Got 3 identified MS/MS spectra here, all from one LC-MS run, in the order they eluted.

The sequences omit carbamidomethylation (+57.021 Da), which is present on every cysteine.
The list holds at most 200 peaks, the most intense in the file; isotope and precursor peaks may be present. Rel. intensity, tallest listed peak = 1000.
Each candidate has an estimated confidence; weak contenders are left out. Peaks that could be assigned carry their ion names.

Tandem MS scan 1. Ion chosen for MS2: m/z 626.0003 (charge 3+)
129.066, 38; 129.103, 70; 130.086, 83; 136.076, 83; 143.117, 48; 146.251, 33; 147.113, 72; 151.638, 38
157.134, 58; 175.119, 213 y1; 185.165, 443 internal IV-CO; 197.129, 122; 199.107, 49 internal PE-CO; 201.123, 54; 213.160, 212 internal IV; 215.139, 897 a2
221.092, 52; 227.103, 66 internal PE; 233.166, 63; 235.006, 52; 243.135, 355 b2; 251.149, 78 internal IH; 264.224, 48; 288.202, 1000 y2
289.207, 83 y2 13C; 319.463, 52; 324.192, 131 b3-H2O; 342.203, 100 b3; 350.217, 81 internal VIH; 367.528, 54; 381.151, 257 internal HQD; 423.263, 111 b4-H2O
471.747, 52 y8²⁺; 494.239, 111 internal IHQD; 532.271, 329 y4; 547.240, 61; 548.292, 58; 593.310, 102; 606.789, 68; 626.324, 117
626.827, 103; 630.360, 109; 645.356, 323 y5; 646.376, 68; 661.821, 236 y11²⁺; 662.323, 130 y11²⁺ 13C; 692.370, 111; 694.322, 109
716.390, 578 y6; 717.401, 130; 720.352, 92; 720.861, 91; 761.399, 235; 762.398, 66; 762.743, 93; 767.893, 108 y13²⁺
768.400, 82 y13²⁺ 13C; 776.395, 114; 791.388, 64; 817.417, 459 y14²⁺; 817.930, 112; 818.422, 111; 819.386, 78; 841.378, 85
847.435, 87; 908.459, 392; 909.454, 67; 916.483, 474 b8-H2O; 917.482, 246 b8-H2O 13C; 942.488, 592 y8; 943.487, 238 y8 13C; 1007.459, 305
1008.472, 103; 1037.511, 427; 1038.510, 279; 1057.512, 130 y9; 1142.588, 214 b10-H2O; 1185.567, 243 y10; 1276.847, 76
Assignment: EIVVIHQDPEALEDIR
Posterior probability: 99%
Chemical formula: C82H134N22O28
Bond coverage: 11 of 15
From protein: Isoleucine--tRNA ligase, cytoplasmic (Iars1, Q8BU30)
Order not fixed by the main ion series: E1-I2, V4-I5, P9-E10, E13-D14

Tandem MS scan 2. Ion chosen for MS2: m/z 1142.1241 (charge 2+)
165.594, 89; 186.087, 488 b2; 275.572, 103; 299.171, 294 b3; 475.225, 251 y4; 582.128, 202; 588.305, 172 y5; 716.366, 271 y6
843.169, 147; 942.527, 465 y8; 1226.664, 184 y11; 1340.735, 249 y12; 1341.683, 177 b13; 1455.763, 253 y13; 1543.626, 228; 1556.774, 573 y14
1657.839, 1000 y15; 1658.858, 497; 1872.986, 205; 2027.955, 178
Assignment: GQILTLTTDNANVLLQIDNAR
Posterior probability: 99%
Chemical formula: C97H167N29O34
Bond coverage: 11 of 20
From protein: Keratin, type I cytoskeletal 10 (Krt10, P02535)
Order not fixed by the main ion series: G1-Q2, L4-L6, A11-V13, D18-R21

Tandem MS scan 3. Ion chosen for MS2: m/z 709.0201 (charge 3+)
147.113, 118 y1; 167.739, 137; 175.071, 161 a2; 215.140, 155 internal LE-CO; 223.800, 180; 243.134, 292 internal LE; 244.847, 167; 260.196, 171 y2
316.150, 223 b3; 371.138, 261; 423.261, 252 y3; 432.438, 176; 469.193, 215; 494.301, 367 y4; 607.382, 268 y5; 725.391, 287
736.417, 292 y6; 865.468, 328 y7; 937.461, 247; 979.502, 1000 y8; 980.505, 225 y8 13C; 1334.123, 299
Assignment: SDLEMQIESLNEELAYLK
Posterior probability: 98%
Chemical formula: C92H149N21O34S
Bond coverage: 9 of 17
From protein: Keratin, type I cytoskeletal 10 (Krt10, P02535)
Order not fixed by the main ion series: S1-L3, E4-L10

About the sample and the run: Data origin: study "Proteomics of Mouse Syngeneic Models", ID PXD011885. Sample origin: Mus musculus. Lysis in 100 mM sodium carbonate; 20,000 g pellet as membrane fraction solubilised in RIPA; FASP digestion with trypsin/LysC; nano-LC C18 EASY-Spray column on Q Exactive, label-free (LFQ). Digestion of the proteins employed trypsin. Note that the data were acquired on Q Exactive with HCD fragmentation.